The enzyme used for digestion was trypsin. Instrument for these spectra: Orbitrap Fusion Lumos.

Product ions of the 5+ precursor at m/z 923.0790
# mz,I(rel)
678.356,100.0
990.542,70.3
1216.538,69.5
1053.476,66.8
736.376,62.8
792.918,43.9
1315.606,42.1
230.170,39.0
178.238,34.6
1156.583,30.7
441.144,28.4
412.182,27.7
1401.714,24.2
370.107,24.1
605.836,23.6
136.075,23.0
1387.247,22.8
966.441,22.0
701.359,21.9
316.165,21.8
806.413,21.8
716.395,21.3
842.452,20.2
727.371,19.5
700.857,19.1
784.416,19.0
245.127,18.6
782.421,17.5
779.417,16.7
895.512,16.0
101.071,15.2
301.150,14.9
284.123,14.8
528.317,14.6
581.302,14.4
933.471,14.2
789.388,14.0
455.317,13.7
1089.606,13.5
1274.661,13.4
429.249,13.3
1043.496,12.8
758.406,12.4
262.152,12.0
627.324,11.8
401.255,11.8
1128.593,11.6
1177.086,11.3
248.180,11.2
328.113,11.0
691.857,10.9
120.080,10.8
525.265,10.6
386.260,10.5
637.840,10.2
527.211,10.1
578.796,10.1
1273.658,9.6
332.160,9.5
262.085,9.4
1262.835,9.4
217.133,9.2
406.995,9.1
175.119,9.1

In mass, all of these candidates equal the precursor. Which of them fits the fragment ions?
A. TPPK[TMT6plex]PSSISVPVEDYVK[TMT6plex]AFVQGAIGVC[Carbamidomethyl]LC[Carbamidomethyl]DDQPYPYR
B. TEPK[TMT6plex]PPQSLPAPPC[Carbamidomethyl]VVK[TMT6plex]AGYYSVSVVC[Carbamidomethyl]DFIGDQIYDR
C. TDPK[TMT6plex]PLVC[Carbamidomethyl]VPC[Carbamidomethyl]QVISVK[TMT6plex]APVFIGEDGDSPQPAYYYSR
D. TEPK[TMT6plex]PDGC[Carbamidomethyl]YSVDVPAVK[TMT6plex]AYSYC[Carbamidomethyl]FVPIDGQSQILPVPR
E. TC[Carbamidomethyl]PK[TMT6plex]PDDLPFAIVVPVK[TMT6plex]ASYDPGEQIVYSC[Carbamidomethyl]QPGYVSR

The answer is E, TC[Carbamidomethyl]PK[TMT6plex]PDDLPFAIVVPVK[TMT6plex]ASYDPGEQIVYSC[Carbamidomethyl]QPGYVSR.

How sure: firm, 99%
What each peak is:
* 678.356 = y6
* 1216.538 = y10
* 1053.476 = y9
* 736.376 = b11^2
* 792.918 = b12^2
* 1315.606 = y11
* 230.170 = cleaved tag
* 1156.583 = b8
* 412.182 = internal PGEQ
* 136.075 = imm Y
* 966.441 = y8
* 701.359 = b10^2+i
* 316.165 = internal PFA
* 806.413 = y7
* 716.395 = b4
* 842.452 = b13^2
* 727.371 = b11-H2O^2
* 700.857 = b10^2
* 245.127 = y2-NH3
* 782.421 = internal PK[TMT6plex]PDD
* 895.512 = internal PK[TMT6plex]PDDL
* 101.071 = imm Q
* 284.123 = internal PGE
* 528.317 = internal PFAIV
* 581.302 = y5
* 789.388 = y7-NH3
* 455.317 = internal PK[TMT6plex]
* 429.249 = internal LPFA
* 1043.496 = b7
* 262.152 = y2
* 627.324 = b9^2
* 1128.593 = a8
* 328.113 = internal PDD
* 691.857 = b10-H2O^2
* 120.080 = imm F
* 525.265 = internal PGEQI
* 578.796 = b8^2
* 262.085 = b2
* 175.119 = y1